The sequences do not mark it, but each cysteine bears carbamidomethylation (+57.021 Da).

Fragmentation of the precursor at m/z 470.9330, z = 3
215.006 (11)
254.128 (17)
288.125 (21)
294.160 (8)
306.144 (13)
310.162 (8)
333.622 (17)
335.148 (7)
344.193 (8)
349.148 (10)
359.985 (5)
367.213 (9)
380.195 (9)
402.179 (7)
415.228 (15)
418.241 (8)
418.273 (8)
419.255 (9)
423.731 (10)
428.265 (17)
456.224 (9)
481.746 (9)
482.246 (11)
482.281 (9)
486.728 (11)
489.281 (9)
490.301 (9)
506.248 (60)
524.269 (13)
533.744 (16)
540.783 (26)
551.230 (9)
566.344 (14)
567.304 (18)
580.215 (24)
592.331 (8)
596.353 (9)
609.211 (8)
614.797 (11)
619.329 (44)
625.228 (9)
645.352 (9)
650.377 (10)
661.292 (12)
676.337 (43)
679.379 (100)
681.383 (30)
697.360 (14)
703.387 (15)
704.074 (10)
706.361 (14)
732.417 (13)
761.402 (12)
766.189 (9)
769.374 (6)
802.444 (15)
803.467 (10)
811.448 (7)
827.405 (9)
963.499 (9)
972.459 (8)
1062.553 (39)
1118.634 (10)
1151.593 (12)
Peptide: HRPDLINFSALK (very strong, 99%)
Formula: C64H103N19O17; Calculated mass: 1409.7779 Da; Precursor error: -0.5 ppm; Intensity explained: 36%; Neutral mass: 1409.777 Da; Stretches of unproven order: H1-D4, L11-K12
What each peak is:
418.27 → y4
679.38 → y6
506.25 → b4
619.33 → b5
732.42 → b6
423.73 → b7++
540.78 → b9++
1151.59 → b10
1062.55 → b9-H2O
567.30 → b10-H2O++
306.14 → internal FSA
349.15 → internal NFS

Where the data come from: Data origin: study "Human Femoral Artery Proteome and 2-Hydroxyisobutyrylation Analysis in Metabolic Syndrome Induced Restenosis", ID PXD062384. Species: Homo sapiens. Peptides were generated by digestion with trypsin. Mass spectrometer used: timsTOF Pro. The software merged each recognised isotope cluster into one peak at charge 1.